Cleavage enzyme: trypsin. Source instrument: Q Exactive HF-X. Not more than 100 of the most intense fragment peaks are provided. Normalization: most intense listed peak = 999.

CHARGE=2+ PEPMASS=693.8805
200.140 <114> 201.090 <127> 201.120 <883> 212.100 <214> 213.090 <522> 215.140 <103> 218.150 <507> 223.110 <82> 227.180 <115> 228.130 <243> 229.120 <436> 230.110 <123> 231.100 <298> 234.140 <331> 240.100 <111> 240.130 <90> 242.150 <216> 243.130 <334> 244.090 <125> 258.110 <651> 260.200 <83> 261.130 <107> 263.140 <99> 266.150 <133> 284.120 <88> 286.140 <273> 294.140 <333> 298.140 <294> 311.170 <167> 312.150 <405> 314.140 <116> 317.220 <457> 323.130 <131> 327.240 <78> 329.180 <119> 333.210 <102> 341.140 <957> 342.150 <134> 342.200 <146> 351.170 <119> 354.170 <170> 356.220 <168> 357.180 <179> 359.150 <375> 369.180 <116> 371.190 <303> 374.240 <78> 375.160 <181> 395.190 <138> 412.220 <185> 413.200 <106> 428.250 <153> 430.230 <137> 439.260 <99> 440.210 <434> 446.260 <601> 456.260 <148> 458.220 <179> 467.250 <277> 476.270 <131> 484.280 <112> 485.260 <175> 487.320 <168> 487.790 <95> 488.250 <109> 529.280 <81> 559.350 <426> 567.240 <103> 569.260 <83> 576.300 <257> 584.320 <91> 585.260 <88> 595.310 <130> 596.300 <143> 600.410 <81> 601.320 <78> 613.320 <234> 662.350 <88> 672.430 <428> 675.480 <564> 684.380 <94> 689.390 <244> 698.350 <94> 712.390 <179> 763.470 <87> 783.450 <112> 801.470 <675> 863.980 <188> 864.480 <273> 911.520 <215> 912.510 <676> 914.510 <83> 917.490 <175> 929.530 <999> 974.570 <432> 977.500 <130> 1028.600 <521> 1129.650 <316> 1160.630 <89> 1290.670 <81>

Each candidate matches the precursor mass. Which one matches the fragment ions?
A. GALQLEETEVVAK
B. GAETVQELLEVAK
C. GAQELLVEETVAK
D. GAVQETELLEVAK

Answer: B

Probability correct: 0.99
Ions assigned: 929.530 = y8, 341.140 = b4-H2O, 201.120 = y2-NH3, 912.510 = y8-NH3, 801.470 = y7, 258.110 = b3, 446.260 = y4, 1028.600 = y9, 218.150 = y2, 317.220 = y3, 229.120 = internal EV, 440.210 = b5-H2O, 672.430 = y6, 559.350 = y5, 359.150 = b4, 1129.650 = y10, 371.190 = internal QEL, 231.100 = internal ET, 911.520 = y8-H2O, 357.180 = internal VQE, 458.220 = b5, 485.260 = internal ELLE, 356.220 = internal ELL, 311.170 = internal TVQ-H2O, 428.250 = y4-H2O, 456.260 = y8-H2O++, 342.200 = internal LEV, 430.230 = a5, 230.110 = a3, 329.180 = internal TVQ, 200.140 = y2-H2O, 484.280 = internal QELL, 783.450 = y7-H2O, 240.100 = b3-H2O, 569.260 = b6-NH3